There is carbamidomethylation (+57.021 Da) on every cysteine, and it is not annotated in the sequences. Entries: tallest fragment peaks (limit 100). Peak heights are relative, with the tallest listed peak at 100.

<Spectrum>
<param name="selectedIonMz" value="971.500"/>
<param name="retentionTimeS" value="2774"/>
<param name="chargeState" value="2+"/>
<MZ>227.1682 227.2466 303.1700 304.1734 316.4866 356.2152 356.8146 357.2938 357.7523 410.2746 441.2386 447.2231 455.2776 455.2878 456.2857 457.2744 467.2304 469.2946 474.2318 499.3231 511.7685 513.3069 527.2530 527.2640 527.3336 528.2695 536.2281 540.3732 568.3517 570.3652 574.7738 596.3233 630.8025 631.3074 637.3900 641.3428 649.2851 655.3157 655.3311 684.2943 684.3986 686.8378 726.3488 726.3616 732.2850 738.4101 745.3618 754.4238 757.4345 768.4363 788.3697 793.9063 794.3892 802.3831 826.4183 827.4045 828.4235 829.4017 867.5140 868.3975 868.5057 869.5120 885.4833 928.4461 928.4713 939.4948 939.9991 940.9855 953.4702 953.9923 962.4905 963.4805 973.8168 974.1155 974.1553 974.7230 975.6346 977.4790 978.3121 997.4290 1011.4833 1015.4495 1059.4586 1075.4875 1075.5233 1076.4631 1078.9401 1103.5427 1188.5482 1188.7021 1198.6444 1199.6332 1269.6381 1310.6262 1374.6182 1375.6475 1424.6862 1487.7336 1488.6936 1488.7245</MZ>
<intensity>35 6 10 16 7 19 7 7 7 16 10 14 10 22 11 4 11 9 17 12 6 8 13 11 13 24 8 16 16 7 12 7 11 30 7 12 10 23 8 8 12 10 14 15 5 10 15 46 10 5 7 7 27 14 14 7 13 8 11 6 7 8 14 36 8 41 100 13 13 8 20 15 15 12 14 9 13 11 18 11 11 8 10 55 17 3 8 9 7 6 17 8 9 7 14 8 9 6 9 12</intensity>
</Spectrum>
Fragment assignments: 303.1700 [y2] | 527.2640 [y4] | 655.3311 [y5] | 726.3616 [y6] | 827.4045 [y7] | 928.4713 [y8] | 1075.4875 [y9] | 1374.6182 [y12] | 1487.7336 [y13] | 793.9063 [y14++] | 356.2152 [b3] | 455.2878 [b4] | 754.4238 [b7] | 867.5140 [b8] | 1198.6444 [b11-H2O] | 962.4905 [prec-H2O++]
Leading candidate: IIEVIDAIM[Oxidation]TTAQSHQR [0.99]
PTMs: oxidation on M9
Elemental formula: C82H140N24O28S
Calculated monoisotopic mass: 1940.9990 Da
Matched intensity: 20%
Bonds covered: 11 of 16
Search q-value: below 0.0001
Neutral mass: 1940.985 Da
Residues whose order the peaks leave open: I1-E3, D6-A7, S14-H15, Q16-R17

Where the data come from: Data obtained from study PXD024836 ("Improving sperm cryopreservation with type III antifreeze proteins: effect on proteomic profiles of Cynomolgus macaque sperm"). Experimental condition: organism: Macaca fascicularis; material: sperm. Protein cleavage by trypsin. Spectra from timsTOF Pro.